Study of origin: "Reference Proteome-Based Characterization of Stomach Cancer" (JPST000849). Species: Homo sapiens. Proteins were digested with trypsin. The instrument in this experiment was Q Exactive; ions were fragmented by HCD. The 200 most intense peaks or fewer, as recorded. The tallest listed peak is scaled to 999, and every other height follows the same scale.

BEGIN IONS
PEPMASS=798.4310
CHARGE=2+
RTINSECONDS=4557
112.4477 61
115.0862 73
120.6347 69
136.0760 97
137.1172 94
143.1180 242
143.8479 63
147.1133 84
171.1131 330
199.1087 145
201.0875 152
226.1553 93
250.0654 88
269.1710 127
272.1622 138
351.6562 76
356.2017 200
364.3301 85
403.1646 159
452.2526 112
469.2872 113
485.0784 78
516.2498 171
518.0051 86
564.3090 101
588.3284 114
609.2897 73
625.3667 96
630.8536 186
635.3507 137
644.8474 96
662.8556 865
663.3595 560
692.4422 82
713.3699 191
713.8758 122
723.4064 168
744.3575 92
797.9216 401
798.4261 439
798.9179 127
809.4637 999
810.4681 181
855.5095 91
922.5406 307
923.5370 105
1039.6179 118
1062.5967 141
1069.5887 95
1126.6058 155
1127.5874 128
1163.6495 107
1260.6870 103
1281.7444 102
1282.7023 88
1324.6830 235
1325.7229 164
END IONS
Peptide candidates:
1. GLTPTGM[Oxidation]LPSGVLSGGK[Label:13C(6)15N(2)], confident
PTMs: oxidation on M7 and a heavy SILAC label on K17 | Chemical formula: C62[13C]6H118N16[15N]2O23S | Theoretical neutral mass: 1594.8480 Da | Matched intensity: 64% | From protein: Protein phosphatase 3 catalytic subunit alpha (PPP3CA, Q08209) | Protein positions: 425-441 | Taxon: Homo sapiens | Neutral mass: 1594.847 Da | Residues whose order the peaks leave open: G1-L2, P4-T5, P9-S10, G11-V12, G15-K17
Ion assignments: y9 809.46; y14 2+ 662.86; y14 2+ iso1 663.36; b2 171.11; y10 922.54; a2 143.12; y14 1324.68; y4 356.20; y15 2+ 713.37; y14-CH4SO 2+ 630.85; y9 iso1 810.47; internal-PTGM[Oxidation]L 516.25; b8-CH4SO 723.41; internal-PTGM[Oxidation] 403.16; y12 1126.61; internal-TP 199.11; b3 272.16; b12 1127.59; y3 269.17; y15 2+ iso1 713.88; y5 469.29; b5-H2O 452.25; y13-CH4SO 1163.65; y10 iso1 923.54; y7 625.37; y11 1069.59; y1-H2O 137.12